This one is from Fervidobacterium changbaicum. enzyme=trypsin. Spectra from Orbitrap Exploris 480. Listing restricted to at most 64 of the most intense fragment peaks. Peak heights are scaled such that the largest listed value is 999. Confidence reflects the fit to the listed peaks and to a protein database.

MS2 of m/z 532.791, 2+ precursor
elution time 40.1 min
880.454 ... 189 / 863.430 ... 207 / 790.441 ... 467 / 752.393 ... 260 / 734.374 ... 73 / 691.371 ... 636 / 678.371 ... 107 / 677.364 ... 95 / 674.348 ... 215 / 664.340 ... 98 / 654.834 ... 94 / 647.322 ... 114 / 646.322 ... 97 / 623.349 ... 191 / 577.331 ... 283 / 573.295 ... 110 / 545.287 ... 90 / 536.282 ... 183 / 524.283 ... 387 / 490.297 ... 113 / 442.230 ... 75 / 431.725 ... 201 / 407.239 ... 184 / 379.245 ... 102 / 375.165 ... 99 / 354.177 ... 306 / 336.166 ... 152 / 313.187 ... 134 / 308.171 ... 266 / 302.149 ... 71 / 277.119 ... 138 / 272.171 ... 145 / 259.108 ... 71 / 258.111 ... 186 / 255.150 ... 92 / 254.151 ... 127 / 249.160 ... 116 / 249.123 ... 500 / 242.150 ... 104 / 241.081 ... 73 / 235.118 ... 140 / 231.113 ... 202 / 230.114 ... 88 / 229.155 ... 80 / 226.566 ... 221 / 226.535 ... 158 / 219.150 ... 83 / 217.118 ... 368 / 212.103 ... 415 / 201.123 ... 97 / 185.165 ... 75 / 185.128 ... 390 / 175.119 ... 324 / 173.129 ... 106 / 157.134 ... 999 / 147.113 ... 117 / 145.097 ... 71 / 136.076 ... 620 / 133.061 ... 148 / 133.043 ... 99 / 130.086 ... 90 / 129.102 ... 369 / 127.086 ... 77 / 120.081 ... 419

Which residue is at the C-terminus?
The residue is threonine (T).

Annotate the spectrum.
217.118 [y2 +PT]; 354.177 [y3 +H]; 524.283 [y5 +GI]; 623.349 [y6 +V]; 752.393 [y7 +E]; 880.454 [y8 +Q]; 185.128 [b2 +AL]; 313.187 [b3 +Q]; 442.230 [b4 +E]; 336.166 [y3-H2O]; 863.430 [y8-NH3]; 431.725 [y8-H2O++]; 157.134 [a2]; 308.171 [int. GIH]; 407.239 [int. VGIH]

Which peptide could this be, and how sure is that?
{"ALQEVGIHPT": "very strong, 99%"}